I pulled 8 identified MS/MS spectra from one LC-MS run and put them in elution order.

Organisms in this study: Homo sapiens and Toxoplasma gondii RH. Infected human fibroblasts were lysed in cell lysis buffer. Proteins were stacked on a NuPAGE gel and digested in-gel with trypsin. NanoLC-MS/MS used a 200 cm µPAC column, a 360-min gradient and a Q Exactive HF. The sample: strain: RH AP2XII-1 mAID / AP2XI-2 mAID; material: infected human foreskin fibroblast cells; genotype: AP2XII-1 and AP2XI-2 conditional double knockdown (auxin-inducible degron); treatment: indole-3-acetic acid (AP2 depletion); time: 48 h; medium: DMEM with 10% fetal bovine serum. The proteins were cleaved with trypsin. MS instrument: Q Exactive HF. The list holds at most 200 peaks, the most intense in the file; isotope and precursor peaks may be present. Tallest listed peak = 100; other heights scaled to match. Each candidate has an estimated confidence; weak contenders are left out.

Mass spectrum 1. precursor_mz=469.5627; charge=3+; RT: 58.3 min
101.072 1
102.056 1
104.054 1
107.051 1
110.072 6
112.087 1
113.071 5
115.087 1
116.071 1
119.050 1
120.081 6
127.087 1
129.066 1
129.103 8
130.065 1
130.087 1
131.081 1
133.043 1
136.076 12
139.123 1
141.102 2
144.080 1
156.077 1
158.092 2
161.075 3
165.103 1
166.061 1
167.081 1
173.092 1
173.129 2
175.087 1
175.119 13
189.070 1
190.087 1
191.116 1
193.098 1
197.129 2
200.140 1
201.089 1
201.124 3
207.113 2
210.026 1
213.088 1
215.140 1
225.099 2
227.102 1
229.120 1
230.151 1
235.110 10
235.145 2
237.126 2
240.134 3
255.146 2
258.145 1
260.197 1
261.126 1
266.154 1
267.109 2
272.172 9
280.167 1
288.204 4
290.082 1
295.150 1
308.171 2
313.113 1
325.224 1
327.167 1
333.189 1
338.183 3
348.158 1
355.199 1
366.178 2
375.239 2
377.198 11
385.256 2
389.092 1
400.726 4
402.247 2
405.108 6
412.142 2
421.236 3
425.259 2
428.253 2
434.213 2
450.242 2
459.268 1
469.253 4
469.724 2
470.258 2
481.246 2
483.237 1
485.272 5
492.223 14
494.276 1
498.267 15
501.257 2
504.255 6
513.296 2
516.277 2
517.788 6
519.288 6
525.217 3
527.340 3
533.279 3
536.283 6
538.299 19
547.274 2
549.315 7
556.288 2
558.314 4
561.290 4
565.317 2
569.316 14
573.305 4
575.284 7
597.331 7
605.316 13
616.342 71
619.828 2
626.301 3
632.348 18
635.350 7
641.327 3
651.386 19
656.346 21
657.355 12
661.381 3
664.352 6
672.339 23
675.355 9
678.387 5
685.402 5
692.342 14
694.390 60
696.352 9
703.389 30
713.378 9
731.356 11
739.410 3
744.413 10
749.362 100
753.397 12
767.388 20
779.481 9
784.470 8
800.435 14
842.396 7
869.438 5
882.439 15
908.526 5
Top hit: DFYVEHPSVASR (confidence 0.90)
Explained intensity: 18%
Bonds covered: 6 of 11
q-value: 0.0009
Observed mass: 1405.666 Da
Order taken from the database: D1-V4, S8-V9, A10-S11
Annotated peaks: immonium E at 102.06, immonium H at 110.07, immonium R-NH3 at 112.09, immonium F at 120.08, immonium Y at 136.08, y1-NH3 at 158.09, y1 at 175.12, a2 at 235.11, y3 at 333.19, y7++ at 377.20, y5 at 519.29, y6 at 616.34, y7 at 753.40, y8 at 882.44

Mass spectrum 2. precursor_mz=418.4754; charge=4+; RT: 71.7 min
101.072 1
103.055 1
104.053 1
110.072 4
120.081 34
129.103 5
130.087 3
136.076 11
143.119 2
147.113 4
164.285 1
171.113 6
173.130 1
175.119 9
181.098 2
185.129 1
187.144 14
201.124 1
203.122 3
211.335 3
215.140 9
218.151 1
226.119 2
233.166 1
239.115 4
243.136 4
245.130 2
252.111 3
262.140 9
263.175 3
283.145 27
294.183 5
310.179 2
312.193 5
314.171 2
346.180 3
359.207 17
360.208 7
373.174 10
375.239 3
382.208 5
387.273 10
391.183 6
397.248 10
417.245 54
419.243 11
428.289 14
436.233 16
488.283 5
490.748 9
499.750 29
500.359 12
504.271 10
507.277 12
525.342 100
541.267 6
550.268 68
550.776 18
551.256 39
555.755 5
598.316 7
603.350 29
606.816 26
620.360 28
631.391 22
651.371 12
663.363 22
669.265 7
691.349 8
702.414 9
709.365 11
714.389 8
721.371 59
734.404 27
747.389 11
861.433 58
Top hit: FPTLITHNDKLEDK (confidence 0.99)
Explained intensity: 32%
Bonds covered: 11 of 13
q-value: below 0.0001
Observed mass: 1669.872 Da
Order taken from the database: F1-P2, D9-K10
Annotated peaks: immonium H at 110.07, immonium F at 120.08, y1-H2O at 129.10, y1-NH3 at 130.09, y1 at 147.11, b2 at 245.13, y2 at 262.14, internal PTL-H2O at 294.18, internal PTL at 312.19, b3 at 346.18, y3-H2O at 373.17, y3 at 391.18, y8-H2O++ at 490.75, y8++ at 499.75, y4 at 504.27, y9-H2O++ at 541.27, y9++ at 550.27, y10++ at 606.82, y11++ at 663.36, y6 at 747.39, y7 at 861.43

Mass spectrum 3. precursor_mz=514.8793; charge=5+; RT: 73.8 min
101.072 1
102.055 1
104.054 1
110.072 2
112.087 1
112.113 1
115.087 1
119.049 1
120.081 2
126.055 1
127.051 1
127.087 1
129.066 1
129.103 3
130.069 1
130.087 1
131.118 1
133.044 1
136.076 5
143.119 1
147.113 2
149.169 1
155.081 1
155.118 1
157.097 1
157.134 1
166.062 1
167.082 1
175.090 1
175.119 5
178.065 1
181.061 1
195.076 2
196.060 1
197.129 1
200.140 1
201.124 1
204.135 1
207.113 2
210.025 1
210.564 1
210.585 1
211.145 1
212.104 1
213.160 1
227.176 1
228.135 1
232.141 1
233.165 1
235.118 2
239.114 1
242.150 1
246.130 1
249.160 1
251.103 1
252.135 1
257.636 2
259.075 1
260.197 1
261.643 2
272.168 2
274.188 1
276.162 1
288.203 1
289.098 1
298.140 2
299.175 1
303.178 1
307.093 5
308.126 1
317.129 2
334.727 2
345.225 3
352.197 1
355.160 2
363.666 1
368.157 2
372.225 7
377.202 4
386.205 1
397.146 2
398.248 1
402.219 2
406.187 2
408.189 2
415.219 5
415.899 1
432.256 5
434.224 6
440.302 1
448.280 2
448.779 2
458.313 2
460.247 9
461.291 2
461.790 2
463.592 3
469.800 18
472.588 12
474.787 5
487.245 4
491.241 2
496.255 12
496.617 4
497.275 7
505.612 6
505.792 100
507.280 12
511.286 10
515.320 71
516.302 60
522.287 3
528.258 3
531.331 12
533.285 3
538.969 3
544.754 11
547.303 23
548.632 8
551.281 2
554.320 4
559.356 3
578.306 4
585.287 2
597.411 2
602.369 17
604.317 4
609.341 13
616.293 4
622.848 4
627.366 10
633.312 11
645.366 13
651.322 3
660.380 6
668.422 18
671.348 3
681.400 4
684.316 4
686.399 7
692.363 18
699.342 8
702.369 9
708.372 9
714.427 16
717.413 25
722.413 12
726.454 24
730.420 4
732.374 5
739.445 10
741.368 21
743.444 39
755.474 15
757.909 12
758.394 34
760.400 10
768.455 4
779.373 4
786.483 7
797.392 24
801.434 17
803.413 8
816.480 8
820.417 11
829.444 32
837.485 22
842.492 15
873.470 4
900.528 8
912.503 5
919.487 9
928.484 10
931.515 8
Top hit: RQLLLDRDPHGNVQVAMIHTEK (confidence 0.99)
Explained intensity: 29%
Bonds covered: 14 of 21
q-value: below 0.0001
Observed mass: 2569.360 Da
Order taken from the database: R1-L3, L4-D6, G11-N12, M17-I18, T20-E21
Annotated peaks: immonium Q at 101.07, immonium E at 102.06, immonium M at 104.05, immonium H at 110.07, immonium R-NH3 at 112.09, y1-H2O at 129.10, y1-NH3 at 130.09, y1 at 147.11, y4++ at 257.64, internal IHT at 352.20, internal HTE at 368.16, y3 at 377.20, b3 at 398.25, internal PHGN at 406.19, y7++ at 415.22, b7++ at 448.28, b7++ M+1 at 448.78, b12+++ at 472.59, y4-H2O at 496.26, b8-NH3++ at 497.28, b13+++ at 505.61, b8++ at 505.79, precursor-H2O^5 at 511.29, b9++ at 554.32, y10++ at 578.31, y5-H2O at 609.34, b10++ at 622.85, internal PHGNVQ at 633.31, b12++ at 708.37, b6-NH3 at 722.41, y13++ at 732.37, b6 at 739.45, y6-NH3 at 741.37, b13++ at 757.91, y6 at 758.39, y8 at 928.48

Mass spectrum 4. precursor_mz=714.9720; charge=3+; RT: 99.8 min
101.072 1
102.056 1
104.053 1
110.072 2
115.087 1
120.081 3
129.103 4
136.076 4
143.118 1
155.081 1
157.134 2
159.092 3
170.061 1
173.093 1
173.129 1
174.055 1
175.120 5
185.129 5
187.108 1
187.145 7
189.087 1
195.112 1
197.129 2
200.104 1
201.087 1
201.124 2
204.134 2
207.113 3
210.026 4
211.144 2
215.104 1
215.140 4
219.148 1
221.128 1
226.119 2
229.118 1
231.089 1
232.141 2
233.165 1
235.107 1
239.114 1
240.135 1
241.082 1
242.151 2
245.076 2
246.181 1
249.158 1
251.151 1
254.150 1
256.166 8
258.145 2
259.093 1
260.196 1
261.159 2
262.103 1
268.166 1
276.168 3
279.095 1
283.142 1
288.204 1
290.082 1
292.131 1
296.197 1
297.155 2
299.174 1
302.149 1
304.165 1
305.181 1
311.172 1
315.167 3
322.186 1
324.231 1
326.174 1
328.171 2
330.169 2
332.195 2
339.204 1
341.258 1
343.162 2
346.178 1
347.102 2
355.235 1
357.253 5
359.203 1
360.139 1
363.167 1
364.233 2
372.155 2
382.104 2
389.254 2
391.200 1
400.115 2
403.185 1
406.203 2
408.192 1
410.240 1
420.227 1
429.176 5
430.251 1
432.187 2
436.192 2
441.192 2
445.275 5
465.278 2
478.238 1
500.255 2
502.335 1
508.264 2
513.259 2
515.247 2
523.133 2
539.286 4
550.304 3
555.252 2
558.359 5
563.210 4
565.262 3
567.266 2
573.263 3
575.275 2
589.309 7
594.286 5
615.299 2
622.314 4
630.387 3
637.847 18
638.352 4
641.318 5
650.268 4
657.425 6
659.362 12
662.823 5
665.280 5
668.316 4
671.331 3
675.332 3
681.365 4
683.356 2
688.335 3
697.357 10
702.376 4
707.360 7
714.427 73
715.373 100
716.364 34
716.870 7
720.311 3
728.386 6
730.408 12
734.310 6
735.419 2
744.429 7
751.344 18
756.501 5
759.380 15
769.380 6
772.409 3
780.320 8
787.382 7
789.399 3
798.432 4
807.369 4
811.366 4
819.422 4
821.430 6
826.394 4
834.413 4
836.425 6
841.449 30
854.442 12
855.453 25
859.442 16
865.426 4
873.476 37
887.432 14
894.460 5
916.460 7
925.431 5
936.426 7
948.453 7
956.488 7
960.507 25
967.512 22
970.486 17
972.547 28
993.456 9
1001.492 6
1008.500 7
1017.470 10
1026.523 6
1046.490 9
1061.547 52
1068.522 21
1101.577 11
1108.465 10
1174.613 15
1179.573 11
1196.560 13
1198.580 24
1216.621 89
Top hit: LLHEGPC(+57.02)EGDTEEIWDDQ (confidence 0.90)
Explained intensity: 4%
Bonds covered: 9 of 17
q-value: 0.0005
Observed mass: 2141.894 Da
Order taken from the database: L1-H3, E4-G5, P6-C7, T11-E13, W15-D16, D17-Q18
Annotated peaks: immonium Q at 101.07, immonium E at 102.06, immonium H at 110.07, immonium W at 159.09, y2-NH3 at 245.08, y2 at 262.10, b3 at 364.23, b5 at 550.30, y4 at 563.21, b13++ at 734.31, b7 at 807.37, b8 at 936.43, b9 at 993.46, b10 at 1108.47

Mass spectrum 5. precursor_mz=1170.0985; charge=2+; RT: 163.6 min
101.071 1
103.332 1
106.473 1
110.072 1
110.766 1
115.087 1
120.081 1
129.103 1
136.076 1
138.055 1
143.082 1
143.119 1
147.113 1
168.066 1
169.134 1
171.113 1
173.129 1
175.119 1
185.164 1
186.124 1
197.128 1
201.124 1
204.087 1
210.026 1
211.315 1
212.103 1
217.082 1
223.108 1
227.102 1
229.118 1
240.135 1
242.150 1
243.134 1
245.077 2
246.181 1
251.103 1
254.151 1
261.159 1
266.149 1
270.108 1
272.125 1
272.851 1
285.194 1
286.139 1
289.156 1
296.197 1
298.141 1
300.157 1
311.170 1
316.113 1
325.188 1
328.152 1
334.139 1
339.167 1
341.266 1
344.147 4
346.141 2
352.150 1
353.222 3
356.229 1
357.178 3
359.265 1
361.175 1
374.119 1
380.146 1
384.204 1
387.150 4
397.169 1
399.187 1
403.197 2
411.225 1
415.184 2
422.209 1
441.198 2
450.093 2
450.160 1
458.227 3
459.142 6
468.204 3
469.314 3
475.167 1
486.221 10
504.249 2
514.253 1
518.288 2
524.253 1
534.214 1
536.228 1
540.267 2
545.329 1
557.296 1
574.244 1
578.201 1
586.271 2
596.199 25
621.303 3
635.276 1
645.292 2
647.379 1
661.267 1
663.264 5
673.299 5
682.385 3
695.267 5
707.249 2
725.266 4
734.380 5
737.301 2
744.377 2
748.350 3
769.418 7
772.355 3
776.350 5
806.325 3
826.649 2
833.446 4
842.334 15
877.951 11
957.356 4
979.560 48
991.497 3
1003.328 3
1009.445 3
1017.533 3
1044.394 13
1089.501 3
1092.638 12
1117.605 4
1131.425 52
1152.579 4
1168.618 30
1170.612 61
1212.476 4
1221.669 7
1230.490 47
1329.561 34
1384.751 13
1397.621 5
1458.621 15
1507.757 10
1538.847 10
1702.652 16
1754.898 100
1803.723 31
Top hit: AAVDEVPTGDYELPLSHADIVK (confidence 0.90)
Explained intensity: 32%
Bonds covered: 15 of 21
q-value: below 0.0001
Observed mass: 2338.182 Da
Order taken from the database: P7-D10, P14-L15, A18-D19
Annotated peaks: immonium H at 110.07, a2 at 115.09, y1-H2O at 129.10, immonium Y at 136.08, b2 at 143.08, y1 at 147.11, b3 at 242.15, y2 at 246.18, internal AVD at 286.14, internal ADI at 300.16, b4-H2O at 339.17, internal VDE at 344.15, b4 at 357.18, y3 at 359.27, internal AVDE at 415.18, internal DEVP at 441.20, a5 at 458.23, b5-H2O at 468.20, b5 at 486.22, y5 at 545.33, internal PLSHAD at 621.30, internal PTGDYE at 663.26, y6 at 682.39, y7 at 769.42, y16++ at 877.95, y9 at 979.56, y10 at 1092.64, y11 at 1221.67, y12 at 1384.75, y16 at 1754.90

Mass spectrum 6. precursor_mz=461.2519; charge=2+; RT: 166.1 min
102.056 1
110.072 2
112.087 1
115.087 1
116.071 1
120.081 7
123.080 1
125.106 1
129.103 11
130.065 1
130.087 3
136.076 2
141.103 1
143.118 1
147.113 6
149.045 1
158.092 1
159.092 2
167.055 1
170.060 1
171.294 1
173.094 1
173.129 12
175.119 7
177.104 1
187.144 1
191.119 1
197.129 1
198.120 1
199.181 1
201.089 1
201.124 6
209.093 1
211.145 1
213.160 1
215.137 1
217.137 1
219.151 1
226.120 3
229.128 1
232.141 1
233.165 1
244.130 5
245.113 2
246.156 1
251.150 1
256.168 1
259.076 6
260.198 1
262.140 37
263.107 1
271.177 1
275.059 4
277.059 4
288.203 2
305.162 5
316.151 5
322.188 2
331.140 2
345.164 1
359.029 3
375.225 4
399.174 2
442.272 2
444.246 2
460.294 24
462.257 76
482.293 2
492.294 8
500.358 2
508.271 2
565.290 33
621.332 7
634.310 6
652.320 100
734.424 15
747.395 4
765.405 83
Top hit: GVLSGWFR (confidence 0.99)
Explained intensity: 52%
Bonds covered: 6 of 7
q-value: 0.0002
Observed mass: 920.489 Da
Order taken from the database: G1-V2
Annotated peaks: immonium R-NH3 at 112.09, immonium F at 120.08, a2 at 129.10, y1-NH3 at 158.09, immonium W at 159.09, internal LS-CO at 173.13, y1 at 175.12, internal LS at 201.12, internal VL at 213.16, y2-NH3 at 305.16, y2 at 322.19, internal SGW at 331.14, y3 at 508.27, y4 at 565.29, y5-H2O at 634.31, y5 at 652.32, y6 at 765.41

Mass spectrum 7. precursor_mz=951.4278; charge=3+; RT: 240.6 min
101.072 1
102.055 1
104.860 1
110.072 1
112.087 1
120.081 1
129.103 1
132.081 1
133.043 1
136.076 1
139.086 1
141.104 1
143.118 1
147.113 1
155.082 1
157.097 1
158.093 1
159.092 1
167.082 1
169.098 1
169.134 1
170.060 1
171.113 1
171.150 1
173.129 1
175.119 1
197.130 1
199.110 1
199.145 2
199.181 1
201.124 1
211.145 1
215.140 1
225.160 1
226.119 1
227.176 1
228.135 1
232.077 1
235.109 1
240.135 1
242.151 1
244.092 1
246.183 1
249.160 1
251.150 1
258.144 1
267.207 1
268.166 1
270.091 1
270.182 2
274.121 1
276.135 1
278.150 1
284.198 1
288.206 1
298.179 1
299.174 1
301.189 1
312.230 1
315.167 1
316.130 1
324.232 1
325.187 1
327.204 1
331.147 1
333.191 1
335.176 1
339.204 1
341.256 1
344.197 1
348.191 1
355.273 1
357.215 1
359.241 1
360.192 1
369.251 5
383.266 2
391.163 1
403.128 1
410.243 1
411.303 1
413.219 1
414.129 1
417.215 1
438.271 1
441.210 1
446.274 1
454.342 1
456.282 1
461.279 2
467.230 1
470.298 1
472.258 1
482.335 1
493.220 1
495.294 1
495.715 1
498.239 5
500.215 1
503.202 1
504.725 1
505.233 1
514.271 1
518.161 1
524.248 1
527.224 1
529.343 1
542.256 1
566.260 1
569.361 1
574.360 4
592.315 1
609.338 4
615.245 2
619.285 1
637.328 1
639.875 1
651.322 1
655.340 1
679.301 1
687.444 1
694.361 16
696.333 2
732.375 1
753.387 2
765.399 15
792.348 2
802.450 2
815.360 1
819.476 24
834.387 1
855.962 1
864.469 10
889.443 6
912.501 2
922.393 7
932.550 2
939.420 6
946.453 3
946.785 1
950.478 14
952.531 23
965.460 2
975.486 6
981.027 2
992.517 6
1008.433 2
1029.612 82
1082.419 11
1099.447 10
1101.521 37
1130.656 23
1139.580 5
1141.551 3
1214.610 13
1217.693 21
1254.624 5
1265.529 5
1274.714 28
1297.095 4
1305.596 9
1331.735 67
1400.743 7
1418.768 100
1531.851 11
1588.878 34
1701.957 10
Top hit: QLMHWNEC(+57.02)PSWEDFQVAPVYGMK (confidence 0.90)
Explained intensity: 16%
Bonds covered: 14 of 22
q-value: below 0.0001
Observed mass: 2851.262 Da
Order taken from the database: Q1-L2, M3-W5, N6-E7, P9-E12, P18-V19
Annotated peaks: a1 at 101.07, immonium E at 102.06, immonium H at 110.07, immonium F at 120.08, y1-H2O at 129.10, immonium C(cam) at 133.04, immonium Y at 136.08, y1 at 147.11, immonium W at 159.09, b2 at 242.15, y2 at 278.15, y3 at 335.18, b4-NH3 at 493.22, y4 at 498.24, b5-NH3 at 679.30, y6 at 694.36, b5 at 696.33, y7 at 765.40, y8 at 864.47, b7-NH3 at 922.39, b7 at 939.42, y9-NH3 at 975.49, y9 at 992.52, b8-NH3 at 1082.42, b8 at 1099.45, y10 at 1139.58, y11 at 1254.62, b10-H2O at 1265.53
Probable co-eluting peptide: VVIGLSGGSTPLPIYSALR, charge 2, m/z 950.55; its peaks: y1 at 175.12, b2 at 199.15, y2 at 288.21, b3 at 312.23, y3 at 359.24, b4 at 369.25, y4 at 446.27, b5 at 482.34, y5 at 609.34, y7 at 819.48, y9 at 1029.61, y10 at 1130.66, y11 at 1217.69, y12 at 1274.71, y13 at 1331.74, y14 at 1418.77, y15 at 1531.85, y16 at 1588.88, y17 at 1701.96

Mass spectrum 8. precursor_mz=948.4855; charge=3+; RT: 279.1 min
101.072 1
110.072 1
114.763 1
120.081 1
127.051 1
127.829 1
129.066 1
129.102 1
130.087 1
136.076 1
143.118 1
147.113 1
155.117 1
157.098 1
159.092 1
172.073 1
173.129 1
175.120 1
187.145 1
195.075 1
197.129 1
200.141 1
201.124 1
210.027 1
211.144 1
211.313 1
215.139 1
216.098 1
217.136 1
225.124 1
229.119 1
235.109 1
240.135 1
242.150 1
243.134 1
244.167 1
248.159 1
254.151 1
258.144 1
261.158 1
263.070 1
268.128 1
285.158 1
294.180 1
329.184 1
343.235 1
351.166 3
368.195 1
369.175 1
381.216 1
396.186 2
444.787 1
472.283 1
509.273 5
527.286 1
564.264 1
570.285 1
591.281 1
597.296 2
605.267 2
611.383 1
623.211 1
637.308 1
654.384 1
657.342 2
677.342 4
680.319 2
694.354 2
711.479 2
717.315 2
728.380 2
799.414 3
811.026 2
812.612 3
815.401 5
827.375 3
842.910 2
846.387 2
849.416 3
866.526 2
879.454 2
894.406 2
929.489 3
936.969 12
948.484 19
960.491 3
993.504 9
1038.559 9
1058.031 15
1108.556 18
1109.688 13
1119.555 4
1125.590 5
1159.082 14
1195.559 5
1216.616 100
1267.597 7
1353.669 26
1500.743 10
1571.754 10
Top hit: ELGNLTTEISTLAFHPSNQLLC(+57.02)AASR (confidence 0.90)
Explained intensity: 69%
Bonds covered: 14 of 25
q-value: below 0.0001
Observed mass: 2842.435 Da
Order taken from the database: E1-L2, G3-L5, S10-L12, S17-L20, C22-S25
Annotated peaks: immonium Q at 101.07, immonium H at 110.07, immonium F at 120.08, internal GN at 172.07, internal IS-CO at 173.13, y1 at 175.12, internal IS at 201.12, a2 at 215.14, b2-H2O at 225.12, internal QL at 242.15, b2 at 243.13, internal NLT at 329.18, b4-H2O at 396.19, b5-H2O at 509.27, b5 at 527.29, y5 at 564.26, y6 at 677.34, y17++ at 936.97, precursor+++ at 948.48, y18++ at 993.50, y19++ at 1058.03, y20++ at 1108.56, y10 at 1119.56, y21++ at 1159.08, y11 at 1216.62, y12 at 1353.67, y13 at 1500.74, y14 at 1571.75